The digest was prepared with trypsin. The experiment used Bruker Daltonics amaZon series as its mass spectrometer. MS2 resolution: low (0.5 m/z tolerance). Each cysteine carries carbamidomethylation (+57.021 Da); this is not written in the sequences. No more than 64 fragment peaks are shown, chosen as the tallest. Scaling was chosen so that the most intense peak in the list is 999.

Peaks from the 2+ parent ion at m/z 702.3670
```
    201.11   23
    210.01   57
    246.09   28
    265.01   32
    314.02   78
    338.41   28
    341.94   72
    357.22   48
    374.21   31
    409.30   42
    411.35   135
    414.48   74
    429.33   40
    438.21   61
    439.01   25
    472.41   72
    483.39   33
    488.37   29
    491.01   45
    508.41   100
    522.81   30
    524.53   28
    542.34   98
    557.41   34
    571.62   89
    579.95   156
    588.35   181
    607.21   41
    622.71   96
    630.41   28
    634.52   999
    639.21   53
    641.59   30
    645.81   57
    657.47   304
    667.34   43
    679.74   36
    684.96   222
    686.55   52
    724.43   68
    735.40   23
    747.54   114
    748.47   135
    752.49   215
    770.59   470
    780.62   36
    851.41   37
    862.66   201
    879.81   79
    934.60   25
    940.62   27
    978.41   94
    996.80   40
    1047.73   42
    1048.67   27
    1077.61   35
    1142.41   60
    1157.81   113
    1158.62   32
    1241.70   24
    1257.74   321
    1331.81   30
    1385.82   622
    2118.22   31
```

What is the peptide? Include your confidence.
LDQGQDLPQYVK
Estimated probability: 0.99

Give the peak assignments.
409.30 y3 +YVK, 634.52 y5 +PQ, 747.54 y6 +L, 862.66 y7 +D, 1047.73 y9 +GQ, 588.35 y10^2 +Q, 357.22 b3 +LDQ, 414.48 b4 +G, 542.34 b5 +Q, 657.47 b6 +D, 770.59 b7 +L, 1257.74 b11, 1157.81 y10-18, 752.49 b7-18, 1048.67 y9 M+1